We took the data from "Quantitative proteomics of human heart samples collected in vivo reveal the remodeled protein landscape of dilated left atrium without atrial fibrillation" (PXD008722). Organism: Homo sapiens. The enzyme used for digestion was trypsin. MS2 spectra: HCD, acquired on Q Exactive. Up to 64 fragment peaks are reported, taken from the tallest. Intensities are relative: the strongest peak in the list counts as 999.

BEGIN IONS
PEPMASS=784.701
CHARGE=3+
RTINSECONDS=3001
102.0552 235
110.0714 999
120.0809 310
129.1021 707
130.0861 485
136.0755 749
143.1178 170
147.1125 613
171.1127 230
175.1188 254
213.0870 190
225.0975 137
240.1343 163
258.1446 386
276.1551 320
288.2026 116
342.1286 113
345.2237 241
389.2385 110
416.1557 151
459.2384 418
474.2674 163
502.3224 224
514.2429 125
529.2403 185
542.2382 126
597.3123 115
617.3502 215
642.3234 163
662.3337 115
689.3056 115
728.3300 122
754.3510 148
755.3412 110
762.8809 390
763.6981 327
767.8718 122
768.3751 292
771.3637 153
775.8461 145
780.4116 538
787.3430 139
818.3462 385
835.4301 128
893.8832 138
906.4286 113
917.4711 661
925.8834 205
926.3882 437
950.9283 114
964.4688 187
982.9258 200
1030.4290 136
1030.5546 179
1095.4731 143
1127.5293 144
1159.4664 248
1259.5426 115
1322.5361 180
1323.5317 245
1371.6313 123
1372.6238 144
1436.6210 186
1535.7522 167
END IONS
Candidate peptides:
- VAM[Oxidation]SHFEPN[Deamidated]EYIHYDLLEK - 95%
Modified residues: oxidation on M3 and deamidation on N9; Calculated monoisotopic mass: 2351.0780 Da; Matched intensity: 70%; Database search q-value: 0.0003; From protein: Aconitate hydratase, mitochondrial (ACO2, Q99798); Protein positions: 32-50; Protein's organism: Homo sapiens; Order not shown by the fragments: V1-A2, M3-H5, P8-N9
What each peak is:
E immonium	102.0552
H immonium	110.0714
F immonium	120.0809
y1-H2O	129.1021
y1-NH3	130.0861
Y immonium	136.0755
a2	143.1178
y1	147.1125
b2	171.1127
internal-PN[Deamidated]	213.0870
internal-SH	225.0975
y2-H2O	258.1446
y2	276.1551
internal-EPN[Deamidated]	342.1286
y3	389.2385
internal-HYD	416.1557
y7++	459.2384
y4	502.3224
a5	514.2429
internal-IHYD	529.2403
b5	542.2382
y9++	597.3123
y5	617.3502
b6	689.3056
b7-CH4SO	754.3510
y12++	767.8718
y6	780.4116
b7	818.3462
y7	917.4711
b15++	925.8834
b15++ isotope	926.3882
b9	1030.4290
y8	1030.5546
b10-CH4SO	1095.4731
b10	1159.4664
b11	1322.5361
b11 isotope	1323.5317